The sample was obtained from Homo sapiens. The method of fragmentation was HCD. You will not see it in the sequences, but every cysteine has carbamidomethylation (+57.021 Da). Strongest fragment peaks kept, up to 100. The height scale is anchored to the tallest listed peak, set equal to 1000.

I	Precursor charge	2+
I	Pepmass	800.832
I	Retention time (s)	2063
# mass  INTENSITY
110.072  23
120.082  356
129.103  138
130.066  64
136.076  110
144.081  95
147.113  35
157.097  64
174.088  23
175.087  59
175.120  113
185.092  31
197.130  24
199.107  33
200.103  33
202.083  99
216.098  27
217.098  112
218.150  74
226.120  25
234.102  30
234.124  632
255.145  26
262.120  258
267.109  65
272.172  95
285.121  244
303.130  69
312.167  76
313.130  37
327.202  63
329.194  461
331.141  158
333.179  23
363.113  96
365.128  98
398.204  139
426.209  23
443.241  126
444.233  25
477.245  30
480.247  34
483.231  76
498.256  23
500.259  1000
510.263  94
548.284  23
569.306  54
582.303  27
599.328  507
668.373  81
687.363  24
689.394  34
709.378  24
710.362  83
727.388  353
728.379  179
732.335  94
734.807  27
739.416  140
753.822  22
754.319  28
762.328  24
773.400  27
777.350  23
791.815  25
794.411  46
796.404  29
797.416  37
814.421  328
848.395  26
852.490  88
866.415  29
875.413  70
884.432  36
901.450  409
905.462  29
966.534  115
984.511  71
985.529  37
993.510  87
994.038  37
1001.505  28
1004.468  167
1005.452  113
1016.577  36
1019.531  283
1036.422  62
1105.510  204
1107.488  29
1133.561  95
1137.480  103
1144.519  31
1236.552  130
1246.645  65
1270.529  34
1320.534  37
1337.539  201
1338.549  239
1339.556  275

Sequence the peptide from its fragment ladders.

Precursor record: m/z 800.832 | charge 2+ | neutral mass 1599.649 Da.

y series, C-terminal residue first, counted from water plus a proton (19.018):
y1 175.120: +156.102 = R
y2 272.172: +97.052 = P
y3 329.194: +57.022 = G
y4 443.241: +114.047 = N
y5 500.259: +57.018 = G
y6 599.328: +99.069 = V
y7 727.388: +128.060 = Q
y8 814.421: +87.033 = S
y9 901.450: +87.029 = S
Mass difference, last y ion to MH+: 699.21 = residues not identified by this step

Reading, N- to C-terminus: [699.21 Da]SSQVGNGPR (unresolved stretches are given as masses).

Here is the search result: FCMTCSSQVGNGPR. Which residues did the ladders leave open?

FC[+57.0215]MTC[+57.0215] weighs 699.218, for the gap of 699.21.
The whole peptide comes to 1599.659 Da, against 1599.649 measured.

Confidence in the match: 90%
Peak annotations: y5 (500.259), y6 (599.328), y3 (329.194), y9 (901.450), immonium F (120.082), y7 (727.388), y8 (814.421), int(SSQ-H2O) (285.121), y4 (443.241), y1 (175.120), y2 (272.172), y7-NH3 (710.362), y5-NH3 (483.231), y3-NH3 (312.167), int(SSQ) (303.130), y9-NH3 (884.432), y11-H2O (1144.519), y8-H2O (796.404), y6-NH3 (582.303), y2-NH3 (255.145), y4-NH3 (426.209)